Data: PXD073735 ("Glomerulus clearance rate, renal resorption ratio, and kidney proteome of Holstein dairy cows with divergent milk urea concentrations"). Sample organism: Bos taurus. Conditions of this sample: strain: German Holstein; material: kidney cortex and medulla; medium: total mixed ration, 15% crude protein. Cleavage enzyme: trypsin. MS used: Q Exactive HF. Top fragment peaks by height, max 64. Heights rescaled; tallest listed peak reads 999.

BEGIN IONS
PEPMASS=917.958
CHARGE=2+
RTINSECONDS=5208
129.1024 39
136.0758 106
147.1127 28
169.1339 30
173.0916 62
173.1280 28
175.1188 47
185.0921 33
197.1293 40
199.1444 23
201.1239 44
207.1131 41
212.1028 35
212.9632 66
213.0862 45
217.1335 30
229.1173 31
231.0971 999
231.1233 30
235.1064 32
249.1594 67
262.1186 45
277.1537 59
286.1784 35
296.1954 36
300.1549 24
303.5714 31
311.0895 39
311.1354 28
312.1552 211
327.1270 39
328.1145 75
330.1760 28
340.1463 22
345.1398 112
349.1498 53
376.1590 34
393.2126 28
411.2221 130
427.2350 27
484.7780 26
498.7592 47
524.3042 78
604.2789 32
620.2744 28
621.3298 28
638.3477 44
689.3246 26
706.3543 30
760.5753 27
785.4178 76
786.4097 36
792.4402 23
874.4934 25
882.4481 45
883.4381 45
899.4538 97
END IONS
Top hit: DPVVLNFNPFISFNPD, very strong, 99%
Molecular formula: C87H123N19O25 | Matched intensity: 68% | Bonds covered: 9 of 15 | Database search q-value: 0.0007 | From protein: Carnitine O-palmitoyltransferase 2, mitochondrial (CPT2, Q2KJB7) | Organism: Bos taurus | Cleavage: one end was not made by the enzyme | Residues whose order the peaks leave open: D1-P2, P9-F13, P15-D16
Ions assigned:
169.1339  int(PV-28)
173.1280  int(IS-28)
185.0921  a2
197.1293  int(PV)
199.1444  int(VV)
201.1239  int(IS)
207.1131  int(SF-28)
212.1028  int(NP)
213.0862  b2
231.0971  y2
235.1064  int(SF)
262.1186  int(NF)
296.1954  int(PVV)
312.1552  b3
327.1270  y3-18
328.1145  y3-17
345.1398  y3
349.1498  int(SFN)
376.1590  int(NFN)
393.2126  b4-18
411.2221  b4
524.3042  b5
621.3298  b6-17
638.3477  b6
706.3543  int(PFISFN)
785.4178  b7
899.4538  b8